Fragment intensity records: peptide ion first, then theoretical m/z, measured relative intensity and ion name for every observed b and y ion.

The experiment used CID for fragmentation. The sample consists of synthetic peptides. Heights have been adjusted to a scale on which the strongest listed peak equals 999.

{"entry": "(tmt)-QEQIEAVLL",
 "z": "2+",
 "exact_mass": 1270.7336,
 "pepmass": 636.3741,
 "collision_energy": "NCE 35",
 "mass": [245.186, 344.254, 615.330, 857.457, 928.494, 1027.562],
 "i": [416, 83, 167, 83, 416, 999],
 "ion": ["y2", "y3", "b3", "b5", "b6", "b7"]}

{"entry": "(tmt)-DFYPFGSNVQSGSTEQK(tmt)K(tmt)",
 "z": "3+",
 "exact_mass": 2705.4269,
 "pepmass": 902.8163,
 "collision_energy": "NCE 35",
 "mass": [345.197, 367.270, 376.276, 431.300, 492.266, 495.821, 546.345, 589.861, 618.372, 655.329, 661.888, 725.917, 733.534, 752.382, 775.451, 832.473, 861.592, 875.989, 904.499, 956.472, 978.034, 990.635, 1026.560, 1043.504, 1091.682, 1108.092, 1157.547, 1166.087, 1178.714, 1181.626, 1235.736, 1256.615, 1322.768, 1384.673, 1450.827, 1471.706, 1528.727, 1549.895, 1845.849],
 "i": [170, 10, 80, 70, 230, 20, 50, 40, 90, 529, 130, 100, 70, 40, 70, 70, 100, 70, 20, 60, 50, 60, 999, 40, 70, 200, 120, 60, 40, 180, 110, 80, 150, 40, 60, 20, 10, 10, 10],
 "ion": ["b1", "y2^2+", "y1", "y3^2+", "b2", "y4^2+", "y5^2+", "y6^2+", "y7^2+", "b3", "y8^2+", "y9^2+", "y2", "b4", "y10^2+", "y11^2+", "y3", "y12^2+", "y13^2+", "b6", "y14^2+", "y4", "y15^2+", "b7", "y5", "y16^2+", "b8", "b17^2+", "y6", "y17^2+", "y7", "b9", "y8", "b10", "y9", "b11", "b12", "y10", "b15"]}

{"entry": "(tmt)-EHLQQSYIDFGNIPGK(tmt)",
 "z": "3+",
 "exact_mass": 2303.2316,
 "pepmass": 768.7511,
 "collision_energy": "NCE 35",
 "mass": [376.276, 433.297, 530.350, 558.288, 609.356, 614.830, 643.434, 672.343, 737.414, 745.878, 757.477, 814.498, 831.410, 865.473, 887.952, 961.567, 964.989, 1076.594],
 "i": [40, 10, 539, 20, 10, 40, 20, 80, 40, 50, 20, 20, 210, 10, 999, 10, 30, 40],
 "ion": ["y1", "y2", "y3", "b7^2+", "b3", "b8^2+", "y4", "b9^2+", "b4", "b10^2+", "y5", "y6", "b12^2+", "b5", "b13^2+", "y7", "b15^2+", "y8"]}

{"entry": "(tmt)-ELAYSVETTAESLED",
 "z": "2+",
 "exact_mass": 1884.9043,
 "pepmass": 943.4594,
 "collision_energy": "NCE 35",
 "mass": [359.213, 376.171, 463.203, 472.297, 543.334, 592.246, 663.283, 706.397, 764.331, 793.429, 865.379, 892.498, 994.421, 1021.540, 1093.490, 1122.588, 1180.522, 1223.636, 1294.673, 1343.585, 1423.715, 1510.747],
 "i": [71, 71, 143, 71, 428, 214, 500, 428, 357, 428, 500, 999, 428, 500, 71, 214, 285, 428, 285, 785, 428, 143],
 "ion": ["b1", "y3", "y4", "b2", "b3", "y5", "y6", "b4", "y7", "b5", "y8", "b6", "y9", "b7", "y10", "b8", "y11", "b9", "b10", "y12", "b11", "b12"]}

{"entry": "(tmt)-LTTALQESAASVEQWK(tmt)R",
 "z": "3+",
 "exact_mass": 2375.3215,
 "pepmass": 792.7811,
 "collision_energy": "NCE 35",
 "mass": [343.254, 359.732, 423.761, 444.302, 488.282, 532.377, 537.817, 545.350, 581.333, 616.387, 652.370, 695.886, 718.456, 729.471, 760.407, 824.436, 846.515, 857.529, 880.978, 916.497, 967.021, 975.557, 986.572, 1017.544, 1073.604, 1074.626, 1101.612, 1144.641, 1161.658, 1215.678, 1232.695, 1302.710, 1303.732, 1390.764, 1519.807, 1530.821, 1647.865],
 "i": [234, 31, 250, 94, 62, 47, 94, 140, 94, 421, 62, 437, 203, 406, 234, 156, 125, 219, 172, 375, 312, 140, 203, 999, 265, 343, 531, 109, 140, 109, 78, 47, 31, 62, 47, 78, 16],
 "ion": ["b1", "y3^2+", "y4^2+", "b2", "y5^2+", "y2", "y6^2+", "b3", "y7^2+", "b4", "y9^2+", "y10^2+", "y3", "b5", "y11^2+", "y12^2+", "y4", "b6", "y13^2+", "y14^2+", "y15^2+", "y5", "b7", "y16^2+", "b8", "y6", "b16^2+", "b9", "y7", "b10", "y8", "b11", "y9", "y10", "y11", "b13", "y12"]}

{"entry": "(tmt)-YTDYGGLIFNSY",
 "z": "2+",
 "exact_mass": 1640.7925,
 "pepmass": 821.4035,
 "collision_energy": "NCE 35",
 "mass": [269.113, 383.156, 393.234, 494.281, 530.225, 609.308, 643.309, 756.393, 772.371, 829.393, 870.436, 886.414, 999.498, 1033.499, 1112.583, 1148.526, 1249.573, 1259.651, 1373.694],
 "i": [31, 82, 20, 20, 285, 71, 194, 20, 112, 41, 71, 61, 438, 31, 999, 10, 20, 347, 82],
 "ion": ["y2", "y3", "b1", "b2", "y4", "b3", "y5", "y6", "b4", "b5", "y8", "b6", "b7", "y9", "b8", "y10", "y11", "b9", "b10"]}